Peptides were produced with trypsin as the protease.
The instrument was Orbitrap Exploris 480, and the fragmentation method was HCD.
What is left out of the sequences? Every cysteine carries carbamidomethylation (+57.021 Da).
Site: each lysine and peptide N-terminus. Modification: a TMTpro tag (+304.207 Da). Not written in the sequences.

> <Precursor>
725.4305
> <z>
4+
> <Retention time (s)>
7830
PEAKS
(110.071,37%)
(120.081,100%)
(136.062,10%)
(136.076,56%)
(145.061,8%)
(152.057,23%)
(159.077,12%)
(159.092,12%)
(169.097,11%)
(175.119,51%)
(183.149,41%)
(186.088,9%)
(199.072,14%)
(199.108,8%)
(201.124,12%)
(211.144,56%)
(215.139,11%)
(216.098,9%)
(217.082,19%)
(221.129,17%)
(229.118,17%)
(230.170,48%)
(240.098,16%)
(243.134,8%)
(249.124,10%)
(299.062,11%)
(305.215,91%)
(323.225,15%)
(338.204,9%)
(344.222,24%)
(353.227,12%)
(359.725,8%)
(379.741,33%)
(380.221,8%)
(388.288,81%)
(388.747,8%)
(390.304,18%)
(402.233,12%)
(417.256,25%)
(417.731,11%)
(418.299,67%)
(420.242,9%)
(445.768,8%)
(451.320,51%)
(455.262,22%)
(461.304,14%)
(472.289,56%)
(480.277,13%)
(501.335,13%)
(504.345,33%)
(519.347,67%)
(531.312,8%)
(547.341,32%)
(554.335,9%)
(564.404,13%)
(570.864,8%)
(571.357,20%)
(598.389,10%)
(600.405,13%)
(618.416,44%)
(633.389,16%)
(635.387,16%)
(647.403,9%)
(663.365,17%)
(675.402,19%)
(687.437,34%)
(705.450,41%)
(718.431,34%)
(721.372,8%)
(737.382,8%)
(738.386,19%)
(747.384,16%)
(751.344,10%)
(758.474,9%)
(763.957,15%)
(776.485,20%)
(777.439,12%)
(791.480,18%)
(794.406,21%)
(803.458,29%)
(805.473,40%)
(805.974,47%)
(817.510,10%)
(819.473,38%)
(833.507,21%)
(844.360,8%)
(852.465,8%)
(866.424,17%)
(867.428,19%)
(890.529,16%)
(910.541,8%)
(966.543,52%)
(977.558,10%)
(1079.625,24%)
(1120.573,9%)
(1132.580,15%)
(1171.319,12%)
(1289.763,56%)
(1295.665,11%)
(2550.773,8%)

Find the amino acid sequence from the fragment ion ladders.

A neutral mass of 2897.693 Da follows from the precursor at m/z 725.4305 with charge 4+.

y-ion ladder, read starting at the C-terminus, from H2O plus a proton (19.018):
y1 175.119: +156.101 = R
y? 472.289: +297.170 = a stretch that the mass alone does not identify
y? 571.357: +99.068 = V
y? 718.431: +147.074 = F
y? 819.473: +101.042 = T
y? 966.543: +147.070 = F
y? 1079.625: +113.082 = L/I
y? 1289.763: +210.138 = a gap that may be L/I + P (this step gives no order)
Beyond the last y ion, up to the whole peptide (MH+): 1608.94 = a stretch that the mass alone does not identify

The b ions, taken from the N-terminus, build up from a proton (1.007):
b1 418.299: +417.292 = L/I with the terminal +304.21
b2 519.347: +101.048 = T
b3 618.416: +99.069 = V
b4 705.450: +87.034 = S
b5 776.485: +71.035 = A
b6 833.507: +57.022 = G
b7 890.529: +57.022 = G
b8 977.558: +87.029 = S

From b 977.558, y 1289.763 and the neutral mass: 632.39 = a stretch that the mass alone does not identify

Partial sequence: LTVSAGGS<gap 632.39><gap 210.138>LFTFV<gap 297.170>R. I and L are not distinguished.

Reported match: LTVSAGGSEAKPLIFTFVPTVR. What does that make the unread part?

632.39: EAK(+304.21), 632.382 by calculation
210.138: PL, 210.137 by calculation
297.170: PTV, 297.169 by calculation
The whole peptide comes to 2897.688 Da, against 2897.693 measured.

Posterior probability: 99%
Peak labels: imm. F 120.08, cleaved tag 305.22, b1 418.30, b2 519.35, y11 1289.76, y4 472.29, y8 966.54, y1 175.12, b11++ 13C 805.97, b3 618.42, b4 705.45, b11++ 805.47, y7 819.47, y6 718.43, b4-H2O 687.44, y9 1079.63, y4-NH3 455.26, b6 833.51, y5 571.36, b5 776.49, a1 390.30, internal EAK 633.39, b7 890.53, b2-H2O 501.34, b3-H2O 600.41, b8 977.56, internal AGG 186.09, y5-NH3 554.34, internal SAG 216.10, b5-H2O 758.47, b13++ 910.54, y9-H2O++ 531.31